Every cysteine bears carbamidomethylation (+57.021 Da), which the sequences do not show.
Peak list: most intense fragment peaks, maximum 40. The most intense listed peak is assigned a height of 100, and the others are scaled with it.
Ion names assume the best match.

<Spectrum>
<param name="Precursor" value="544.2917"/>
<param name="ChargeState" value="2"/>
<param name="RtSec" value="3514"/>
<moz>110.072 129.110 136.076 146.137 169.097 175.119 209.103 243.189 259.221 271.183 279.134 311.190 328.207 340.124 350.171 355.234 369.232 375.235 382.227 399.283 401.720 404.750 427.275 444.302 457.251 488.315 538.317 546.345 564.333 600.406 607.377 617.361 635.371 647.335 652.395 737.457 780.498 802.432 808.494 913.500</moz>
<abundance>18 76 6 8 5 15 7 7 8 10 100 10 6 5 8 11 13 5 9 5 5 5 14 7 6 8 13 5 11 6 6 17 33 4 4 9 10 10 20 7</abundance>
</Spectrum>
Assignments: 175.119 y1 +R, 375.235 y3 +VT, 488.315 y4 +I, 617.361 y5 +E, 340.124 b3-H2O
Likeliest peptide: ENNIEIVTR (highly likely)
Elemental formula: C45H78N14O17
Theoretical neutral mass: 1086.5669 Da
Precursor mass error: +1.8 ppm
Intensity explained: 9%
Cleavages seen: 4 of 8
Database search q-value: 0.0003
Protein's organism: Homo sapiens
Neutral mass: 1086.569 Da
Order taken from the database: E1-I4, V7-T8

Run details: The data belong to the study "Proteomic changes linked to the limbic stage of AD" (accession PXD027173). Taxon: Homo sapiens. Conditions of this sample: material: brain tissue, entorhinal cortex; clinical group: Alzheimer's disease (Braak stage III-IV); extract: NAS-d3 chemical acetylation, unenriched peptides (global proteome and acetylome). The peptides come from proteins digested with trypsin. Recorded with HCD fragmentation (instrument: Q Exactive HF).